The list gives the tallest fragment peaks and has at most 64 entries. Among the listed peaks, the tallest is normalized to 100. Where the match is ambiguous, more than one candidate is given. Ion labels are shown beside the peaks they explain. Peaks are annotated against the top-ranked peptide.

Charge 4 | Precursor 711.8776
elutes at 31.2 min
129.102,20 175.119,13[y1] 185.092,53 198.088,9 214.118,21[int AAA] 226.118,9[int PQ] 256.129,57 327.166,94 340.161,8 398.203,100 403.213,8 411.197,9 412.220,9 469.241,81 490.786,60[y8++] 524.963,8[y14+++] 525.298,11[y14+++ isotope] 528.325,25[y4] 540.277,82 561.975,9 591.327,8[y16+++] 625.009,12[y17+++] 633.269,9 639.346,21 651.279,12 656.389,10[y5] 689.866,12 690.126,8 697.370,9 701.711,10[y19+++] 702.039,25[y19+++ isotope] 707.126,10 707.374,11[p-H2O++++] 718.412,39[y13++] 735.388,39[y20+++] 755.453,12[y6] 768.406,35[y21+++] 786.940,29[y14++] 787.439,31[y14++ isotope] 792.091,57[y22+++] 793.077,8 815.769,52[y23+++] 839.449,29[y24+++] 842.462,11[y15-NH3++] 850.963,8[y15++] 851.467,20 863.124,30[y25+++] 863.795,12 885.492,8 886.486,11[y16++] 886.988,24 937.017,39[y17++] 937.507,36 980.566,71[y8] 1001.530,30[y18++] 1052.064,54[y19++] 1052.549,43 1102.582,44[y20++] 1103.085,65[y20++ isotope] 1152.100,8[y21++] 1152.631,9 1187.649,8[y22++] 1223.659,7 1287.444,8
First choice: [Acetyl]-SGAAAAAVTTETAQHAQGAKPQVQPQKR [90%]
Elemental formula: C119H198N40O41
Mass error: +6.1 ppm
Protein's organism: Homo sapiens
Neutral mass: 2843.481 Da

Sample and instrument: The origin of the sample is Homo sapiens. Proteins were proteolysed with trypsin. The experiment used HCD for fragmentation.